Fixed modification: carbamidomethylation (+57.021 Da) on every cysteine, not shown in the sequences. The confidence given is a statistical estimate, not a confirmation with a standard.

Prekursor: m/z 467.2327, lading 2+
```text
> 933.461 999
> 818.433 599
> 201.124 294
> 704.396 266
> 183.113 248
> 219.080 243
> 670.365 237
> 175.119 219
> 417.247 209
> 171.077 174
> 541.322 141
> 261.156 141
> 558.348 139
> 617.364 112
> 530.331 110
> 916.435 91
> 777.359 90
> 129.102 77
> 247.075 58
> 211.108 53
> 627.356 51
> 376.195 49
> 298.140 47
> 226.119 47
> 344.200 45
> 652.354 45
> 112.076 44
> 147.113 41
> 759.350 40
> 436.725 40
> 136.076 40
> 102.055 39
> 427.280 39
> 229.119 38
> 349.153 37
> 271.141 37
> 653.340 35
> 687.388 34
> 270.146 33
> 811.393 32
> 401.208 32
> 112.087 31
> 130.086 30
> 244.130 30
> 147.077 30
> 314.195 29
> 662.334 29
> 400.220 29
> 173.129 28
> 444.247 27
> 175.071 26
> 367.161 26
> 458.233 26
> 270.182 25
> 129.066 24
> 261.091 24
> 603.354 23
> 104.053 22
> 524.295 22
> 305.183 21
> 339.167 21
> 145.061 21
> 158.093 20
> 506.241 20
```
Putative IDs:
1. DMENLRR (90%)
PTMs: none; Chemical formula: C36H64N14O13S; Calculated mass: 932.4498 Da; Mass error: +1.1 ppm; Share of listed intensity explained: 50%; Bonds covered: 4 of 6; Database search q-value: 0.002; Taxon: Mus musculus; Stretches of unproven order: N4-R6
Fragment assignments:
```text
> 933.461 999 precursor
> 818.433 599 y6
> 201.124 294 ?
> 704.396 266 ?
> 183.113 248 ?
> 219.080 243 a2
> 670.365 237 y5-NH3
> 175.119 219 y1
> 417.247 209 ?
> 171.077 174 ?
> 541.322 141 y4-NH3
> 261.156 141 ?
> 558.348 139 y4
> 617.364 112 ?
> 530.331 110 ?
> 916.435 91 ?
> 777.359 90 ?
> 129.102 77 ?
> 247.075 58 b2
> 211.108 53 ?
> 627.356 51 ?
> 376.195 49 ?
> 298.140 47 ?
> 226.119 47 ?
> 344.200 45 y5++
> 652.354 45 ?
> 112.076 44 ?
> 147.113 41 ?
> 759.350 40 b6
> 436.725 40 ?
> 136.076 40 ?
> 102.055 39 immonium E
> 427.280 39 y3-NH3
> 229.119 38 ?
> 349.153 37 ?
> 271.141 37 ?
> 653.340 35 ?
> 687.388 34 y5
> 270.146 33 ?
> 811.393 32 ?
> 401.208 32 y6-NH3++
> 112.087 31 immonium R-NH3
> 130.086 30 ?
> 244.130 30 ?
> 147.077 30 ?
> 314.195 29 y2-NH3
> 662.334 29 ?
> 400.220 29 ?
> 173.129 28 ?
> 444.247 27 ?
> 175.071 26 ?
> 367.161 26 ?
> 458.233 26 precursor-H2O++
> 270.182 25 ?
> 129.066 24 ?
> 261.091 24 ?
> 603.354 23 ?
> 104.053 22 immonium M
> 524.295 22 ?
> 305.183 21 ?
> 339.167 21 ?
> 145.061 21 ?
> 158.093 20 y1-NH3
> 506.241 20 ?
```

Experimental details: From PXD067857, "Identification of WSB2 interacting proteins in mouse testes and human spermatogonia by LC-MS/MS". The study covers Homo sapiens and Mus musculus. Experimental condition: material: testis lysate; treatment: anti-WSB2 pull-down. Proteins were digested with trypsin. Instrument of acquisition: Orbitrap Fusion Lumos. Processing: isotope clusters collapsed and converted to charge 1; other peaks left as measured.